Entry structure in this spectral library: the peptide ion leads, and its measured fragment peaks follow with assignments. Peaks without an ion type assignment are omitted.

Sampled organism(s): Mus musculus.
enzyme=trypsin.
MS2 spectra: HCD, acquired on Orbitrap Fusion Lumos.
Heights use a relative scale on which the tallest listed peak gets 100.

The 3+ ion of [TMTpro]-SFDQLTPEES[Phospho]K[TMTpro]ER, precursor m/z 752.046
* 175.119   30 = y1
* 305.214   43 = tag ion
* 392.246   28 = b1
* 467.768   15 = y5-H3PO4 2+
* 539.315   17 = b2
* 580.815   26 = y7-H3PO4 2+
* 654.342   66 = b3
* 719.387   100 = parent-H3PO4 3+
* 782.400   68 = b4
* 895.484   27 = b5
* 934.527   13 = y5-H3PO4
* 978.520   12 = b6-H2O
* 996.532   21 = b6
* 1160.622   75 = y7-H3PO4
* 1261.670   23 = y8-H3PO4
Reliability: 99%